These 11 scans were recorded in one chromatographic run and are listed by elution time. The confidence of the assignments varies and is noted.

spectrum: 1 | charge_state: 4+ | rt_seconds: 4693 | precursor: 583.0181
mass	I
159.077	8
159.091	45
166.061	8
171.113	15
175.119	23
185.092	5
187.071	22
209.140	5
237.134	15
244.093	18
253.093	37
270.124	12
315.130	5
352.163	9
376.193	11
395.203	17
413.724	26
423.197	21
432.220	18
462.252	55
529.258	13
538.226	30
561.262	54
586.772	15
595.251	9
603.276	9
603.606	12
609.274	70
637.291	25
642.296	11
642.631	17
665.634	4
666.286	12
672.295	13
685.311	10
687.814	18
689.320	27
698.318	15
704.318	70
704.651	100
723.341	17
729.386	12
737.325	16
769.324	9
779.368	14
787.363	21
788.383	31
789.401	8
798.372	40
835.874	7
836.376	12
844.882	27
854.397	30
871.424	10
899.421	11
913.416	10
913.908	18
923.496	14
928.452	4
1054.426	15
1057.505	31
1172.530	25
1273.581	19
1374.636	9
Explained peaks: 175.119 y1 | 432.220 y3 | 561.262 y4 | 689.320 y5 | 788.383 y6 | 171.113 b2 | 672.295 y5-NH3 | 159.091 Imm-W
Sequence: LGEVH(cam)DGAATTDWMVQEQER
How sure: 0.25

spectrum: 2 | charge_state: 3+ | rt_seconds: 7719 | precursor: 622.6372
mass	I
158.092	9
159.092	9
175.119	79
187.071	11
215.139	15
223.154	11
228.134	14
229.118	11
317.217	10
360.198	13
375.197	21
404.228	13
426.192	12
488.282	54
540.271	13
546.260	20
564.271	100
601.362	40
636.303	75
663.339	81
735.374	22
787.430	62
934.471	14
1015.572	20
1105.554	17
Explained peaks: 175.119 y1 | 375.197 y3 | 488.282 y4 | 601.362 y5 | 787.430 y7 | 158.092 y1-NH3
Sequence: MGITTTTGDAEGELLAER at M+1
How sure: 0.90

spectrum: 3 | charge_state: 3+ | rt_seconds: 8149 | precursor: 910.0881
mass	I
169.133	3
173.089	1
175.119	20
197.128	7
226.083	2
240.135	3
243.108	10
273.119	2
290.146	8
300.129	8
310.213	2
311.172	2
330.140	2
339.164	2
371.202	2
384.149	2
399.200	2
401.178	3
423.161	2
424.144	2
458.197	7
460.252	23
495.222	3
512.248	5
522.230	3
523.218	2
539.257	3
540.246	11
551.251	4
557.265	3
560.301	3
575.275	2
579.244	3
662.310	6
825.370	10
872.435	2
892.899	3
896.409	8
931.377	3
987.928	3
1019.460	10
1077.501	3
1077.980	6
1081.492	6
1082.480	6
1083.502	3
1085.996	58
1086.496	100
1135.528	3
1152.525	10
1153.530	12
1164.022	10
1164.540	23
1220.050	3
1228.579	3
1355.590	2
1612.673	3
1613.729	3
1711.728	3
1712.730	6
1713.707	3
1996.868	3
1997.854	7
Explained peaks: 1085.996 y19^2+ | 1135.528 y20^2+ | 243.108 b3 | 330.140 b4 | 458.197 b5 | 557.265 b6 | 226.083 b3-NH3 | 539.257 b6-H2O | 273.119 GSQ internal | 1086.496 y19^2+ isotope
Sequence: QGGSQVWAQDEASC(cam)VIYGM(ox)PMAVVK at M+1
How sure: 0.35
Not ruled out: QGGSQVWAQDEASC(cam)VIYGMPM(ox)AVVK at M+1 (prob. 0.20)

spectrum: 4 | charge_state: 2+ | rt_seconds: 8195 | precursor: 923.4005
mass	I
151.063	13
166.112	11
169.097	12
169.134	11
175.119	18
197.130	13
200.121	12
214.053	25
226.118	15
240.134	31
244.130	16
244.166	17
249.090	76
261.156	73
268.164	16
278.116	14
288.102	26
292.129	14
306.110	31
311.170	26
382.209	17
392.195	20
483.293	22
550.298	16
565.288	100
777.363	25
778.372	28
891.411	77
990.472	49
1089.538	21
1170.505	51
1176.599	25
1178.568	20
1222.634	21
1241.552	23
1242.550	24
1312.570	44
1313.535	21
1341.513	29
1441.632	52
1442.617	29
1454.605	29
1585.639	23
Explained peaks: 261.156 y2 | 392.195 y3 | 1170.505 y10 | 1241.552 y11 | 1312.570 y12 | 1441.632 y13 | 306.110 b3 | 1341.513 b13 | 1454.605 b14 | 1585.639 b15 | 244.130 y2-NH3 | 288.102 b3-H2O | 278.116 a3 | 1242.550 y11 isotope
Sequence: SSMVEAAAEANEELMNK with a sodium ion in place of a proton (+21.982 Da); the site is not settled
How sure: 0.90

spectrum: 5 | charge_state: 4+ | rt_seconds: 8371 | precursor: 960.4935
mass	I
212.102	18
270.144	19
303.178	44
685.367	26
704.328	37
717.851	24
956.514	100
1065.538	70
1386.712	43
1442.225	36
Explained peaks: 303.178 y2 | 704.328 y7 | 685.367 b6 | 956.514 b9 | 270.144 PAT internal
Sequence: RVNSEVLSAPATNGDVVVVQTQDDKLIGLDAASGDQR at M+1
How sure: 0.25
Not ruled out: RVNSEVLSAPATN(deam)GDVVVVQTQDDKLIGLDAASGDQR (prob. 0.20); RVNSEVLSAPATNGDVVVVQTQ(deam)DDKLIGLDAASGDQR (prob. 0.05); RVNSEVLSAPATNGDVVVVQ(deam)TQDDKLIGLDAASGDQR (prob. 0.05)

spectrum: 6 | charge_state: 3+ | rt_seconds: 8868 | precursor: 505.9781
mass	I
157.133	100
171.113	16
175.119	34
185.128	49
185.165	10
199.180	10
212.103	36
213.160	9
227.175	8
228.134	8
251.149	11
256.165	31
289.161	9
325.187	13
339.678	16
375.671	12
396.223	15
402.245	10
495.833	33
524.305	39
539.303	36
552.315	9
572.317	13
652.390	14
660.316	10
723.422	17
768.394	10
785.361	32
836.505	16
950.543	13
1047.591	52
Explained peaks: 175.119 y1 | 289.161 y2 | 402.245 y3 | 539.303 y4 | 652.390 y5 | 723.422 y6 | 836.505 y7 | 950.543 y8 | 1047.591 y9 | 524.305 y9^2+ | 185.128 b2 | 256.165 b3 | 157.133 a2 | 171.113 AV internal | 185.165 VI-CO internal | 212.103 PN internal | 213.160 VI internal | 228.134 NL internal | 251.149 IH internal | 325.187 IPN internal | 396.223 PNLA internal
Sequence: AIAVIPNLAIHLNR at M+1
How sure: 0.99

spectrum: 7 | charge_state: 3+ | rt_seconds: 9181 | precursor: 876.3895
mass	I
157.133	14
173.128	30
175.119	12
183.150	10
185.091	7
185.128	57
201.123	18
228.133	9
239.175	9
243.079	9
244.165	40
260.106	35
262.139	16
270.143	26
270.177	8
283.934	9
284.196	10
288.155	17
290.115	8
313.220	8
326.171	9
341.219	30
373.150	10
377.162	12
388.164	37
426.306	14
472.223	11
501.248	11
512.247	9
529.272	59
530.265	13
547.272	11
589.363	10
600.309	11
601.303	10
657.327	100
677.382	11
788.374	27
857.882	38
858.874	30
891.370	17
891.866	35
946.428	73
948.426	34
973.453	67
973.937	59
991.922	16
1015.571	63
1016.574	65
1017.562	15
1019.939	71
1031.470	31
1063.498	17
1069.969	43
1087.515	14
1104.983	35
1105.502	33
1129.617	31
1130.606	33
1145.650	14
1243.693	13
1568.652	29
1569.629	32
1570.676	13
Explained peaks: 175.119 y1 | 529.272 y5 | 600.309 y6 | 657.327 y7 | 788.374 y8 | 946.428 y10 | 530.265 y11^2+ | 1569.629 y15 | 891.370 y17^2+ | 1019.939 y20^2+ | 1104.983 y22^2+ | 201.123 b2 | 288.155 b3 | 1568.652 b15 | 512.247 y5-NH3 | 270.143 b3-H2O | 472.223 b5-H2O | 173.128 a2 | 228.133 AVG internal | 260.106 MGA internal | 290.115 SMA internal | 326.171 LPD internal
Sequence: SLSMAVGSLPDDDEEIASMGAPGAER and a sodium ion in place of a proton (+21.982 Da), position not fixed by the fragments
How sure: 0.90

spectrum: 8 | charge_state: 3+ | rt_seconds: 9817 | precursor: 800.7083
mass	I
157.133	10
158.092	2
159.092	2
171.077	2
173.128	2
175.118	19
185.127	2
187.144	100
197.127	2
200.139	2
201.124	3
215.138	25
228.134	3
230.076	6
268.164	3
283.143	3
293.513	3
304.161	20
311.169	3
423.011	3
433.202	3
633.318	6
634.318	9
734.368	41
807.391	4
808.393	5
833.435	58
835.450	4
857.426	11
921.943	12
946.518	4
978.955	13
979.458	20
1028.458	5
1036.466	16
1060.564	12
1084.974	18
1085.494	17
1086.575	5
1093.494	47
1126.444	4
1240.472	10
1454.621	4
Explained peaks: 175.118 y1 | 304.161 y2 | 433.202 y3 | 633.318 y5 | 734.368 y6 | 833.435 y7 | 946.518 y8 | 1060.564 y9 | 978.955 y17^2+ | 1036.466 y18^2+ | 1093.494 y19^2+ | 215.138 b2 | 158.092 y1-NH3 | 1084.974 y19-NH3^2+ | 197.127 b2-H2O | 311.169 b3-H2O | 187.144 a2 | 173.128 VT-CO internal | 200.139 LN-CO internal | 201.124 VT internal | 228.134 LN internal | 230.076 ND internal | 979.458 y17^2+ isotope
Sequence: TLNDDEVNSTTQNIVTSLEER and a sodium ion in place of a proton (+21.982 Da), position not fixed by the fragments
How sure: 0.90

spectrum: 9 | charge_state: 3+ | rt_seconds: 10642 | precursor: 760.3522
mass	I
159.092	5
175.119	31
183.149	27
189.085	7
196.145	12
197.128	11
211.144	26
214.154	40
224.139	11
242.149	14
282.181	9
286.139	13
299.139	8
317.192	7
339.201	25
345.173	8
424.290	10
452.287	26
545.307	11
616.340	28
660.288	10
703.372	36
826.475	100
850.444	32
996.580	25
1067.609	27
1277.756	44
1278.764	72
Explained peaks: 175.119 y1 | 317.192 y3 | 545.307 y5 | 616.340 y6 | 703.372 y7 | 850.444 y8 | 286.139 b3
Sequence: IDGIEAGDAQLC(cam)DAFSAVEAAR
How sure: 0.90

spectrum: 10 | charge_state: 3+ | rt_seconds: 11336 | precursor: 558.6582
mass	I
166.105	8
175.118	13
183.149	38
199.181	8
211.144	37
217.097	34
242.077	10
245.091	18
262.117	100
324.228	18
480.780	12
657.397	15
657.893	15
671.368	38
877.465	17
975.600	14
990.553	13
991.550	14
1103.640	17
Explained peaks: 877.465 y8 | 990.553 y9 | 1103.640 y10 | 657.397 y12^2+ | 262.117 b2 | 245.091 b2-NH3 | 183.149 PL-CO internal | 211.144 PL internal | 324.228 PLL internal | 657.893 y12^2+ isotope | 991.550 y9 isotope
Sequence: FNVPLLLIAPGIQEK with a sodium ion in place of a proton (+21.982 Da); the site is not settled
How sure: 0.40

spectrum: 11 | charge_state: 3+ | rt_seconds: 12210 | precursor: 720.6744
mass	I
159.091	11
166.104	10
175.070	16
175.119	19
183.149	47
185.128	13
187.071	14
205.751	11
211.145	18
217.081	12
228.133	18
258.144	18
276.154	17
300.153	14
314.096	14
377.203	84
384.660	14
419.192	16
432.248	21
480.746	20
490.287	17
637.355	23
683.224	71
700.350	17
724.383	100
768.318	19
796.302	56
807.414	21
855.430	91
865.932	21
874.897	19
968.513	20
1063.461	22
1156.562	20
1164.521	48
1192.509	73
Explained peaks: 276.154 y2 | 377.203 y3 | 490.287 y4 | 637.355 y5 | 724.383 y6 | 855.430 y7 | 968.513 y8 | 683.224 b6 | 796.302 b7 | 1063.461 b10 | 1192.509 b11 | 258.144 y2-H2O | 768.318 a7 | 1164.521 a11 | 183.149 LP-CO internal | 187.071 GE internal | 211.145 LP internal | 217.081 SE internal | 228.133 NL internal | 300.153 IGE internal
Sequence: DSESQNLPIGELMSFITEK and a sodium ion in place of a proton (+21.982 Da), position not fixed by the fragments
How sure: 0.90

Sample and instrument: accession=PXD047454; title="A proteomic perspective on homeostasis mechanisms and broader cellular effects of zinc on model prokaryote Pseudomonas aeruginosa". The specimen is from Pseudomonas aeruginosa PAO1. Experimental condition: material: cells; medium: M9 minimal medium; time: 16 h (mid-log phase). Proteins were digested with trypsin. Run on Q Exactive.